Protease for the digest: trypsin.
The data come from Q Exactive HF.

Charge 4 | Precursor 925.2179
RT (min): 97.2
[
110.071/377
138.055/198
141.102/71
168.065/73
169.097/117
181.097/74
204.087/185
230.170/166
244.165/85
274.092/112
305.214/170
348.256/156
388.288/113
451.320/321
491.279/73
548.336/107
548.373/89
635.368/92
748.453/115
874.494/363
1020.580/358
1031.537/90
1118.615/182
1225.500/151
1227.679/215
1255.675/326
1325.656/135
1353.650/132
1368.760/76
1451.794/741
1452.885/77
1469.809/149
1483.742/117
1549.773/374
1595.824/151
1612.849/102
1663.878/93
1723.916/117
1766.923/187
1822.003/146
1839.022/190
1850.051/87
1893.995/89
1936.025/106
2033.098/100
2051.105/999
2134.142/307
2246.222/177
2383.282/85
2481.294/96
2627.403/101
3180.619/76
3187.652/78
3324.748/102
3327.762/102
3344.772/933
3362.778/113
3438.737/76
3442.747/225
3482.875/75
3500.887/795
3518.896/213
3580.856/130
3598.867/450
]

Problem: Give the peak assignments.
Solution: {"451.320": "y1 +K(tmtpro)", "1020.580": "y6", "1452.885": "y7 +K(tmtpro)", "1839.022": "y10 +QEE", "2051.105": "y12 +PD", "548.336": "b3 +(tmtpro)-SGV", "635.368": "b4 +S", "748.453": "b5 +L", "1353.650": "b10", "1822.003": "y10-NH3", "1936.025": "y11-H2O", "2033.098": "y12-H2O", "2134.142": "y13-H3PO4", "874.494": "b7-H3PO4", "1118.615": "b9-H3PO4", "1255.675": "b10-H3PO4", "1368.760": "b11-H3PO4", "1549.773": "b12-H3PO4", "1325.656": "a10", "1031.537": "int(PDQEEK(tmtpro))", "110.071": "immonium H", "305.214": "intact tag"}

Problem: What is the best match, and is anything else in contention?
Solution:
1) (tmtpro)-SGVSLGS(ph)PFHLT(ph)PDQEEK(tmtpro)PFTSHK(tmtpro) | very strong

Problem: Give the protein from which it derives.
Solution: Adenomatous polyposis coli protein (Apc, P70478), residues 2140 to 2163.